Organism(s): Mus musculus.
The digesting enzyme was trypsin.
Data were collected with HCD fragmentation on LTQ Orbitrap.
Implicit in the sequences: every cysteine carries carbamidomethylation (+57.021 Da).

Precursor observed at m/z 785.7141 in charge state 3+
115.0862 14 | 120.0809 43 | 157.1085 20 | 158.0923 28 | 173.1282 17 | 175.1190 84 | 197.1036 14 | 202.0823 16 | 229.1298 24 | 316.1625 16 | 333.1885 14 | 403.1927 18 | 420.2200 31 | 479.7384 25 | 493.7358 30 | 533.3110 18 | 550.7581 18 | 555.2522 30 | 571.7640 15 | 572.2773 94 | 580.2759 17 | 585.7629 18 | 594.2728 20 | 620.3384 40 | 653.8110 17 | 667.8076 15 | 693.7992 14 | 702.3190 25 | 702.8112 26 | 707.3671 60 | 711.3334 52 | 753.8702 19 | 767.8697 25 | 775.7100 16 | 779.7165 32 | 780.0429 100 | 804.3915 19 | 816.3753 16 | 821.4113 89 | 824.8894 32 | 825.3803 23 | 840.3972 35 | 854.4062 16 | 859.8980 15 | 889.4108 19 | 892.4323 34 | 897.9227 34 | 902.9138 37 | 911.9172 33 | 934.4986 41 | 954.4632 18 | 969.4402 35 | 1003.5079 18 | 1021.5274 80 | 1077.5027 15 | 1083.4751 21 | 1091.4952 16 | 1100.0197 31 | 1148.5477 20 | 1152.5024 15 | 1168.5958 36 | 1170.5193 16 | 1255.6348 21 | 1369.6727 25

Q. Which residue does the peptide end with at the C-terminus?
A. Arginine, R.

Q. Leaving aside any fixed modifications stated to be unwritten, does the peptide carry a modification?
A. None.

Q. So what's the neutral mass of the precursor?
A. Taking the proton mass 1.00728 off the m/z and then multiplying by 3 gives 2354.120 Da.

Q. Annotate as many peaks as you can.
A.
m/z 175.1190: y1
m/z 333.1885: y3
m/z 420.2200: y4
m/z 620.3384: y6
m/z 707.3671: y7
m/z 821.4113: y8
m/z 934.4986: y9
m/z 1021.5274: y10
m/z 1168.5958: y11
m/z 1255.6348: y12
m/z 1369.6727: y13
m/z 892.4323: y16^2
m/z 1100.0197: y21^2
m/z 229.1298: b5^2
m/z 572.2773: b6
m/z 493.7358: b9^2
m/z 550.7581: b10^2
m/z 594.2728: b11^2
m/z 667.8076: b12^2
m/z 767.8697: b14^2
m/z 824.8894: b15^2
m/z 911.9172: b17^2
m/z 157.1085: y1-18
m/z 158.0923: y1-17
m/z 316.1625: y3-17
m/z 403.1927: y4-17
m/z 804.3915: y8-17
m/z 1003.5079: y10-18
m/z 1091.4952: y21-17^2
m/z 197.1036: b2-17
m/z 555.2522: b6-17
m/z 840.3972: b8-17
m/z 969.4402: b9-17
m/z 1083.4751: b10-17
m/z 1170.5193: b11-17
m/z 585.7629: b11-17^2
m/z 702.3190: b13-18^2
m/z 702.8112: b13-17^2
m/z 816.3753: b15-17^2
m/z 859.8980: b16-17^2
m/z 902.9138: b17-18^2
m/z 779.7165: p-18^3
m/z 780.0429: p-17^3
m/z 202.0823: internal NS
m/z 120.0809: immonium F

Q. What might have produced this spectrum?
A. RGVSGDREENSFSLNSSISSAR - secure, 99%

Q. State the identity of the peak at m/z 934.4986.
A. m/z 934.4986 is labelled y9, which refers to the last 9 residues (LNSSISSAR), charge 1+.

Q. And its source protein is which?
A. Microtubule-associated protein 2 (Map2, P20357), residues 1557 to 1578.